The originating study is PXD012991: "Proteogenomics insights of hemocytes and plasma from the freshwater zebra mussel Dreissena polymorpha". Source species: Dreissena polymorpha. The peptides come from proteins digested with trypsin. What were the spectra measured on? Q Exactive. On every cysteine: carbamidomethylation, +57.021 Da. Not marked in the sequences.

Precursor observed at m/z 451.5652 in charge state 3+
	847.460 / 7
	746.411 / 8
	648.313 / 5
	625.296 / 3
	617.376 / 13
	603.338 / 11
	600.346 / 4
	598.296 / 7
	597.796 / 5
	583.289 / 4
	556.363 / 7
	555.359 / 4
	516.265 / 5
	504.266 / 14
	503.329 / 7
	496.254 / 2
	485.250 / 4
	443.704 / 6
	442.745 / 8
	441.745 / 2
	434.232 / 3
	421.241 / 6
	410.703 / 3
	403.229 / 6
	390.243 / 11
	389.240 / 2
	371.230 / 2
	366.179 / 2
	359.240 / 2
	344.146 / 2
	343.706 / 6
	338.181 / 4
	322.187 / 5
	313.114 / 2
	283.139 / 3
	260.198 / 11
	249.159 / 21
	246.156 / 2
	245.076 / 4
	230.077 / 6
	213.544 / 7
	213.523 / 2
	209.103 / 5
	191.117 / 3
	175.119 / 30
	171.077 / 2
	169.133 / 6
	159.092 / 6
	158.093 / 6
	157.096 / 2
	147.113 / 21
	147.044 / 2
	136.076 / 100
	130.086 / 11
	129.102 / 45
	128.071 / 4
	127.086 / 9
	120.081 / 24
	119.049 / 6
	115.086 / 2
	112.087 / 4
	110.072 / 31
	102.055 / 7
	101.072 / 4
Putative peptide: YLDNTENISKR
Confidence in the match: 0.99
Bond coverage: 6 of 10
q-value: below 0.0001
Peak labels:
E immonium 102.055
R-17 immonium 112.087
Y immonium 136.076
y1-17 158.093
y1 175.119
a2 249.159
y3 390.243
y4 503.329
y5-17 600.346
y5 617.376
y6 746.411
y7 847.460